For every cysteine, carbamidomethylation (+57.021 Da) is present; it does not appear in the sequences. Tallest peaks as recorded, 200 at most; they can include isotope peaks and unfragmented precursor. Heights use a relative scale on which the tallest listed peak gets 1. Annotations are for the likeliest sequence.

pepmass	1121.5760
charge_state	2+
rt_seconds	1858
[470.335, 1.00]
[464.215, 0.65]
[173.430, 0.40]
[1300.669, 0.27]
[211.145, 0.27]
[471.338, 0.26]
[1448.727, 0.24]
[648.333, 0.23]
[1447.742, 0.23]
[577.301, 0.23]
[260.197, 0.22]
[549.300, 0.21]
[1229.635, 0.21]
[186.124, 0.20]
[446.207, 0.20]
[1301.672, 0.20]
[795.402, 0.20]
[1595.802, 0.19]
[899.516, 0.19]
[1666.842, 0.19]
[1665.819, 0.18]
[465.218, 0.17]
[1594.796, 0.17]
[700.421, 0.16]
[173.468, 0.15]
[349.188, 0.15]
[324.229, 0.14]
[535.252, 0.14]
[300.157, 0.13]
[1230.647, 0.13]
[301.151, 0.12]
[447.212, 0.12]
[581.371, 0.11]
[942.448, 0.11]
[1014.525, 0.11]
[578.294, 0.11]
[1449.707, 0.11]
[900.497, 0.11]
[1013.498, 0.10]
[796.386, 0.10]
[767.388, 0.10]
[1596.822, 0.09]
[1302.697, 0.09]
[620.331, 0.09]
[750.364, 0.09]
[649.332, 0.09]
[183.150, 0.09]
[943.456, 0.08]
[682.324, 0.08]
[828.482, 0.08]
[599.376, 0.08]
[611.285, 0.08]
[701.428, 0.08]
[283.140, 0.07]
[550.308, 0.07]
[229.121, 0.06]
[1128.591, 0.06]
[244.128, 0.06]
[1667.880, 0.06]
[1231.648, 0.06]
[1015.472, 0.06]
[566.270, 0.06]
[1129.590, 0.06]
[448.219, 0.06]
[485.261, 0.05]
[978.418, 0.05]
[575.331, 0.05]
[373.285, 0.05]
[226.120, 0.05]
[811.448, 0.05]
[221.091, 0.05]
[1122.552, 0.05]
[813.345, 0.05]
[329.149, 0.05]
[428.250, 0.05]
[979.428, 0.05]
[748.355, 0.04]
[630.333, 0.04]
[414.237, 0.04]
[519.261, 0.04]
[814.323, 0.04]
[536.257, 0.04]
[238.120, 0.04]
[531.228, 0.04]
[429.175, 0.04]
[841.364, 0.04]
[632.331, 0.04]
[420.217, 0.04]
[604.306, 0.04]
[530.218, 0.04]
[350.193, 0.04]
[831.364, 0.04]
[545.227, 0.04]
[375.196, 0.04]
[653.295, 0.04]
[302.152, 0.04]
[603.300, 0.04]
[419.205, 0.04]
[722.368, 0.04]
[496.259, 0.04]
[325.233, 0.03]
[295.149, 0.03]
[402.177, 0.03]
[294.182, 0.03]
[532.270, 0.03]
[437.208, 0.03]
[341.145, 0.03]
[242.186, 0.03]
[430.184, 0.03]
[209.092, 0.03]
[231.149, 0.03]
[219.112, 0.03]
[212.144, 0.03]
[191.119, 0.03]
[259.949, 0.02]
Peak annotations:
| m/z | ion |
|---|---|
| 260.197 | y2 +LK |
| 373.285 | y3 +L |
| 470.335 | y4 +P |
| 599.376 | y5 +E |
| 700.421 | y6 +T |
| 828.482 | y7 +Q |
| 899.516 | y8 +A |
| 1128.591 | y10 +ND |
| 1229.635 | y11 +T |
| 1300.669 | y12 +A |
| 1447.742 | y13 +F |
| 1594.796 | y14 +F |
| 1665.819 | y15 +A |
| 221.091 | b2 +YG |
| 349.188 | b3 +K |
| 464.215 | b4 +D |
| 577.301 | b5 +I |
| 648.333 | b6 +A |
| 795.402 | b7 +F |
| 1013.498 | b9 +FA |
| 242.186 | y2-H2O |
| 581.371 | y5-H2O |
| 811.448 | y7-NH3 |
| 446.207 | b4-H2O |
| 630.333 | b6-H2O |
| 549.300 | a5 |
| 183.150 | PL-CO internal |
| 186.124 | GK internal |
| 191.119 | AF-CO internal |
| 211.145 | PL internal |
| 219.112 | AF internal |
| 244.128 | KD internal |
| 300.157 | DIA internal |
| 301.151 | GKD internal |
| 324.229 | PLL internal |
| 414.237 | GKDI internal |
| 428.250 | KDIA internal |
| 429.175 | NDAQ internal |
| 302.152 | GKD internal M+1 |
| 325.233 | PLL internal M+1 |
| 350.193 | b3 M+1 |
| 447.212 | b4-H2O M+1 |
| 448.219 | b4-H2O M+2 |
| 465.218 | b4 M+1 |
| 471.338 | y4 M+1 |
| 550.308 | a5 M+1 |
| 649.332 | b6 M+1 |
| 701.428 | y6 M+1 |
| 1129.590 | y10 M+1 |
| 1230.647 | y11 M+1 |
| 1231.648 | y11 M+2 |
| 1301.672 | y12 M+1 |
| 1595.802 | y14 M+1 |
Possible sequences:
1. YGKDIAFFATNDAQTEPLLK (0.85)
2. YGKDIAFFATNDAQTEPLIK (0.15)
Elemental formula: C103H156N24O32
Monoisotopic mass: 2241.1317 Da
Share of listed intensity explained: 65%
Bond coverage: 16 of 19
Measured neutral mass: 2241.137 Da
Order taken from the database: Y1-G2, N11-D12, L19-K20

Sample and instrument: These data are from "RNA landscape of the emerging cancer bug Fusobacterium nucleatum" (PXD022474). In terms of species, the sample is from Fusobacterium nucleatum subsp. nucleatum ATCC 23726. Sample conditions: strain: ATCC 23726. The proteins had been digested by trypsin. Precursors were fragmented using HCD; instrument: Orbitrap Fusion.